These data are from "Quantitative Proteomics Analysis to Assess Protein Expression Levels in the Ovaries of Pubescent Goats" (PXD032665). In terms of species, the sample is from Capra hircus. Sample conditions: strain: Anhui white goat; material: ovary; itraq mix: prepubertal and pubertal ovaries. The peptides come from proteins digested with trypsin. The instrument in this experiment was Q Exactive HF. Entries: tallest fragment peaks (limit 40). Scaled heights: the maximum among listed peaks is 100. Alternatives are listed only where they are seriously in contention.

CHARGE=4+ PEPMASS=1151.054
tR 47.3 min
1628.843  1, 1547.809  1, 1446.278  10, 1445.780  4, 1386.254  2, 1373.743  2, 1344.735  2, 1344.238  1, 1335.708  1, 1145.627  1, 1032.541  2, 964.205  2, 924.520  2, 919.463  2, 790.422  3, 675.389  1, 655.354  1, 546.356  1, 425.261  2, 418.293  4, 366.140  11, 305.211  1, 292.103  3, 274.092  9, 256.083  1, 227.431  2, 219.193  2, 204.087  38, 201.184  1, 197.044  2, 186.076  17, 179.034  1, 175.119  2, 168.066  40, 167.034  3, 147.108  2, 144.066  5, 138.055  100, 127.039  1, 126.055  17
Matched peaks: 138.055 HexNAc fragment, 168.066 HexNAc-2H2O, 204.087 HexNAc, 186.076 HexNAc-H2O, 366.140 HexHexNAc, 1446.278 Y1++ isotope, 274.092 NeuAc-H2O, 144.066 HexNAc fragment, 418.293 b1+, 1445.780 Y1++, 790.422 b4+, 292.103 NeuAc, 1032.541 b6+, 919.463 b5+, 425.261 y3+, 1344.735 Y0++ isotope, 175.119 y1+, 1373.743 b9+, 964.205 Y1+++, 546.356 b2+, 655.354 y5+, 1145.627 b7+, 305.211 cleaved tag, 675.389 b3+, 1344.238 Y0++
Best hit: (itraq8)-IQEDEILLDK(itraq8)N(HexNAc4Hex5NeuAc1)ITEHIR (prob. 0.90)
Modifications: an iTRAQ 8-plex tag on the N-terminus, an iTRAQ 8-plex tag on K10 and an N-glycan of composition HexNAc4Hex5NeuAc1 on N11
Chemical formula: C177[13C]14H318N36[15N]2O90
Calculated monoisotopic mass: 4600.1885 Da
Share of listed intensity explained: 87%
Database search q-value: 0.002
Protein: Lipid-binding serum glycoprotein N-terminal domain-containing protein (A0A8C2P7J3)
Residues: 33-49
Protein's organism: Capra hircus